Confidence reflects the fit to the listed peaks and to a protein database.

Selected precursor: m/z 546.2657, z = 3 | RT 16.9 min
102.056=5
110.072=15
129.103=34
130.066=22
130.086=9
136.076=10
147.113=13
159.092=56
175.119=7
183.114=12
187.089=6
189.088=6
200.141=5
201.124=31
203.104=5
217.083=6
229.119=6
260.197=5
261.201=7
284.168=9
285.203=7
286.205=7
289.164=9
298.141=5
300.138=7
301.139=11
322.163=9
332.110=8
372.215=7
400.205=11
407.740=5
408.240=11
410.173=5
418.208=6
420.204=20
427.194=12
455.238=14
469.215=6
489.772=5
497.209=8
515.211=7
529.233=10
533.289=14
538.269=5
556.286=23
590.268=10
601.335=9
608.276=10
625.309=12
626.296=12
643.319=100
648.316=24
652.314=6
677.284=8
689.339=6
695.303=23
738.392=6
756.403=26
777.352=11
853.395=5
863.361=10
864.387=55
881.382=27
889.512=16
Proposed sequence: NDKSYSWLSTGNHK
How sure: 0.99
Other candidates: none in contention
Chemical formula: C71H105N21O24
Mass error: +6.8 ppm
Bond coverage: 7 of 13
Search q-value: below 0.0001
From protein: Large ribosomal subunit protein eL15 (rpl15e, P61370)
Protein positions: 142-155
Annotation: {"y6+": 643.32, "imm W": 159.09, "y1-H2O+": 129.10, "internal LS": 201.12, "b7+": 881.38, "y7+": 756.40, "y5+": 556.29, "b6+": 695.30, "imm H": 110.07, "y4+": 455.24, "y1+": 147.11, "y6-NH3+": 626.30, "y6-H2O+": 625.31, "internal LS-H2O": 183.11, "b4-H2O+": 427.19, "imm Y": 136.08, "b5+": 608.28, "y6++": 322.16, "y1-NH3+": 130.09, "internal ST": 189.09, "y7-H2O+": 738.39}

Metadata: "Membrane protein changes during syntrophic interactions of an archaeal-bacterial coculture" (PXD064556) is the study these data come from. The study covers Nitratidesulfovibrio vulgaris str. Hildenborough and Methanococcus maripaludis S2. The proteins had been digested by trypsin. Setup: Orbitrap Exploris 480, HCD.